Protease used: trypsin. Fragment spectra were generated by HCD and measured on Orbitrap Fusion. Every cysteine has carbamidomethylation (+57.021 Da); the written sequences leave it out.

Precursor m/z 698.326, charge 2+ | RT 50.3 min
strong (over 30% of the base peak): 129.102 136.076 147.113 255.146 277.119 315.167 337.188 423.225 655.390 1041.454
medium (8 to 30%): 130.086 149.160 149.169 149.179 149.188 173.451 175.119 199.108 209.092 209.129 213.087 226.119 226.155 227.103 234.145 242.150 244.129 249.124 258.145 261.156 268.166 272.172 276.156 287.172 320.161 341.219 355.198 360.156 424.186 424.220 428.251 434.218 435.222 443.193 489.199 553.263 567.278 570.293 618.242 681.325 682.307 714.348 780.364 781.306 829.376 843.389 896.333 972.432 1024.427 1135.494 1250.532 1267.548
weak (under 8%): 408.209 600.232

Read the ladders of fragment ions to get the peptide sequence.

The precursor has m/z 698.326 and charge 2+, which gives a neutral mass of 1394.637 Da.

y series, reading in from the C-terminus, initial value water plus a proton (19.018):
y1 147.113: +128.095 = K
y2 261.156: +114.043 = N
y3 424.220: +163.064 = Y
y4 553.263: +129.043 = E
y5 682.307: +129.044 = E
y6 829.376: +147.069 = F
y8 1041.454: +212.078 = a gap (could be D + P, in either order)
y10 1267.548: +226.094 = a gap (could be E + P, in either order)
Gap from the last y ion to MH+: 128.10 = K

From the N-terminus, the b series, with one proton (1.007) as its origin:
b2 226.155: +225.148 = a gap (could be K + P, in either order)
b3 355.198: +129.043 = E
b5 567.278: +212.080 = a gap (could be D + P, in either order)
b6 714.348: +147.070 = F
b7 843.389: +129.041 = E
b8 972.432: +129.043 = E
b9 1135.494: +163.062 = Y
Whole peptide (MH+, less water) minus the last b ion: 242.14 = a gap (could be E + L/I, or K + N, in either order)

Between the cleavages of b 226.155 and y 1267.548, by the precursor mass: 97.05 = P

From these steps alone: KPE[212.080]FEEYNK.

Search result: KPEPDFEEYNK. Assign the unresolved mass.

212.080: PD, 212.080 by calculation
The peptide's calculated mass is 1394.635 Da.

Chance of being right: 0.99
Ions assigned: 129.102 = y1-H2O, 130.086 = y1-NH3, 136.076 = imm(Y), 147.113 = y1, 209.129 = b2-NH3, 226.155 = b2, 244.129 = y2-NH3, 261.156 = y2, 337.188 = b3-H2O, 355.198 = b3, 360.156 = int(PDF), 424.220 = y3, 435.222 = b4-NH3, 489.199 = int(EPDF), 553.263 = y4, 567.278 = b5, 618.242 = int(PDFEE), 682.307 = y5, 714.348 = b6, 781.306 = int(PDFEEY), 829.376 = y6, 843.389 = b7, 972.432 = b8, 1024.427 = y8-NH3, 1041.454 = y8, 1135.494 = b9, 1250.532 = y10-NH3, 1267.548 = y10